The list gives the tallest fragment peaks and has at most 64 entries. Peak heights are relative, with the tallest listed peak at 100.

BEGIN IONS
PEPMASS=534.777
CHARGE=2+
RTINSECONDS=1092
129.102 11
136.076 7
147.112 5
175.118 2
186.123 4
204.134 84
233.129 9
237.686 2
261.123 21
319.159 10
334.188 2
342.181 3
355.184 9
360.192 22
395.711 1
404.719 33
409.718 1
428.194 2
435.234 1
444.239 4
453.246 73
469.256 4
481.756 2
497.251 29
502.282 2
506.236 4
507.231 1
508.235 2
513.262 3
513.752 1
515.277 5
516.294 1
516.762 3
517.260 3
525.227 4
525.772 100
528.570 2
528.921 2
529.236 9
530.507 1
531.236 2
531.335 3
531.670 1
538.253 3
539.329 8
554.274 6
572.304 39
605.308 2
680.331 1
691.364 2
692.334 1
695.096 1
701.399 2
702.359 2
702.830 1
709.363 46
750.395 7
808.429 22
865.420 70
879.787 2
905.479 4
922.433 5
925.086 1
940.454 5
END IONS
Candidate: YPVHGPVDGK (99%)
Cleavages seen: 8 of 9; Observed mass: 1067.539 Da; Order not fixed by the main ion series: P6-V7
Annotation: 525.77 prec-H2O 2+ | 204.13 y2 | 453.25 y9 2+ | 865.42 b8 | 709.36 y7 | 572.30 y6 | 404.72 y8 2+ | 497.25 b4 | 360.19 b3 | 808.43 y8 | 261.12 b2 | 129.10 y1-H2O | 319.16 y3 | 233.13 a2 | 355.18 y7 2+ | 750.40 b7 | 136.08 immonium Y | 554.27 b5 | 922.43 b9 | 147.11 y1 | 444.24 y9-H2O 2+ | 469.26 a4 | 905.48 y9 | 186.12 y2-H2O | 342.18 b3-H2O | 334.19 PVH internal | 395.71 y8-H2O 2+ | 692.33 y7-NH3

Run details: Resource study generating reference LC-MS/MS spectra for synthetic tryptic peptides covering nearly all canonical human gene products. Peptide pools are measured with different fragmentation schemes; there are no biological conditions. The sample: run type: standard. Fragmentation used: HCD. The peptides are synthetic standards.